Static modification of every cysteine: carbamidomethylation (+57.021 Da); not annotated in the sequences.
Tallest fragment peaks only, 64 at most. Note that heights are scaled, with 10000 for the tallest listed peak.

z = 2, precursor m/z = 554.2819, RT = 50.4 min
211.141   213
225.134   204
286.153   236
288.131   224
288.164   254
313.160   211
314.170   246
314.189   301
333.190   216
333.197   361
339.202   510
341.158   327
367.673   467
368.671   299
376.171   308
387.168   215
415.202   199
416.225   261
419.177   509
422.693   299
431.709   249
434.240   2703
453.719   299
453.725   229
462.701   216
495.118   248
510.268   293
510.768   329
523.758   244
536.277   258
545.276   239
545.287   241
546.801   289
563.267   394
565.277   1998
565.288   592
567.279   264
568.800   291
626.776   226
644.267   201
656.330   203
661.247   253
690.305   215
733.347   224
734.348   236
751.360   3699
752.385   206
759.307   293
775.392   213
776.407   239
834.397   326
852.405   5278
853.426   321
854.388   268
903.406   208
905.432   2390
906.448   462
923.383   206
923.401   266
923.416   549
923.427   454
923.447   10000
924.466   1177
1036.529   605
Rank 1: ALATWMTWK
Confidence: secure, 99%
Modifications: none
Chemical formula: C53H78N12O12S
Monoisotopic mass: 1106.5583 Da
Precursor mass error: -8.2 ppm
Explained intensity: 69%
Cleavages seen: 7 of 8
From protein: Glutamate dehydrogenase (NEF87_004432, A0ABY6HZ48)
Location: 86-94
Organism: Candidatus Lokiarchaeum
Residues whose order the peaks leave open: W8-K9
Peak assignments:
211.141   213 [unknown]
225.134   204 [unknown]
286.153   236 [unknown]
288.131   224 [unknown]
288.164   254 [unknown]
313.160   211 [unknown]
314.170   246 [unknown]
314.189   301 [unknown]
333.190   216 [y2]
333.197   361 [unknown]
339.202   510 [b4-H2O]
341.158   327 [unknown]
367.673   467 [y5-NH3^2]
368.671   299 [unknown]
376.171   308 [unknown]
387.168   215 [unknown]
415.202   199 [unknown]
416.225   261 [y3-H2O]
419.177   509 [int(TWM)]
422.693   299 [unknown]
431.709   249 [unknown]
434.240   2703 [y3]
453.719   299 [y7-NH3^2]
453.725   229 [unknown]
462.701   216 [unknown]
495.118   248 [unknown]
510.268   293 [unknown]
510.768   329 [unknown]
523.758   244 [unknown]
536.277   258 [unknown]
545.276   239 [parent-H2O^2]
545.287   241 [unknown]
546.801   289 [unknown]
563.267   394 [unknown]
565.277   1998 [y4]
565.288   592 [unknown]
567.279   264 [unknown]
568.800   291 [unknown]
626.776   226 [unknown]
644.267   201 [unknown]
656.330   203 [b6-H2O]
661.247   253 [unknown]
690.305   215 [unknown]
733.347   224 [y5-H2O]
734.348   236 [unknown]
751.360   3699 [y5]
752.385   206 [unknown]
759.307   293 [unknown]
775.392   213 [b7]
776.407   239 [unknown]
834.397   326 [y6-H2O]
852.405   5278 [y6]
853.426   321 [unknown]
854.388   268 [unknown]
903.406   208 [unknown]
905.432   2390 [y7-H2O]
906.448   462 [unknown]
923.383   206 [unknown]
923.401   266 [unknown]
923.416   549 [unknown]
923.427   454 [unknown]
923.447   10000 [y7]
924.466   1177 [unknown]
1036.529   605 [y8]

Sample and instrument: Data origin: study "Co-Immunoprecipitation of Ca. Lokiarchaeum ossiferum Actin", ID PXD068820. This one is from Candidatus Lokiarchaeum ossiferum. Recorded for this sample: material: formaldehyde-crosslinked cell lysate; treatment: anti-Lokiactin antibody pull-down; extract: immunoprecipitation, on-bead digest. The proteins were cleaved with trypsin. The experiment used timsTOF HT as its mass spectrometer.